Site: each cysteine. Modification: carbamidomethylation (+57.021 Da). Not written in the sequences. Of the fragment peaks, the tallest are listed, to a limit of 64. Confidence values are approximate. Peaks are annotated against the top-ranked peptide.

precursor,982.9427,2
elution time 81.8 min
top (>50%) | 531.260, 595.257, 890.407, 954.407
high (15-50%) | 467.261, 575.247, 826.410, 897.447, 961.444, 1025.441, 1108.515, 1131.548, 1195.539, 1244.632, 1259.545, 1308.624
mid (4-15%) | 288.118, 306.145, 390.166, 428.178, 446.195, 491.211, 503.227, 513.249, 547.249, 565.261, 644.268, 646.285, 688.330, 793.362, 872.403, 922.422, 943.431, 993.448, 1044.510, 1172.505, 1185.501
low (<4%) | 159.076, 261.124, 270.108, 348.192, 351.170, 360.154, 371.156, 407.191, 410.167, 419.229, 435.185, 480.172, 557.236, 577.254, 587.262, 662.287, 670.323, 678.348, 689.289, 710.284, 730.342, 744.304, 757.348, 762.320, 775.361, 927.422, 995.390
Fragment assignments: {"351.170": "y3 +GM[+15.9949]K", "595.257": "y5 +PM[+15.9949]", "710.284": "y6 +D", "954.407": "y8 +PF", "1025.441": "y9 +A", "1172.505": "y10 +F", "1259.545": "y11 +S", "159.076": "b2 +TG", "288.118": "b3 +E", "793.362": "b8", "531.260": "y5-CH4SO", "646.285": "y6-CH4SO", "890.407": "y8-CH4SO", "961.444": "y9-CH4SO", "1108.515": "y10-CH4SO", "1195.539": "y11-CH4SO", "1308.624": "y12-CH4SO", "270.108": "b3-H2O", "371.156": "b4-H2O", "428.178": "b5-H2O", "575.247": "b6-H2O", "688.330": "b7-H2O", "775.361": "b8-H2O", "922.422": "b9-H2O", "306.145": "int TGF", "348.192": "int FLS", "360.154": "int PFD", "419.229": "int TGFL", "435.185": "int ETGF"}
Candidates, best first:
- TGETGFLSFAPFDPM[+15.9949]GM[+15.9949]K 0.99
Modifications: oxidation on M15 and oxidation on M17; Molecular formula: C88H129N19O28S2; Calculated monoisotopic mass: 1963.8696 Da; Precursor mass error: +0.6 ppm; Matched intensity: 69%; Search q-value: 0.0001; Protein's organism: Chlamydomonas reinhardtii; Order taken from the database: T1-G2, T4-L7, P11-F12, P14-M15, G16-K18

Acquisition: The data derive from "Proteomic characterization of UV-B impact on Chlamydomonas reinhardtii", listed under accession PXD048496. The material is from Chlamydomonas reinhardtii. The sample: material: cells, membrane-enriched pellet; treatment: UV-B; time: 16 h; medium: High Salt Medium. The sample was digested using trypsin. Spectra were acquired on Q Exactive HF.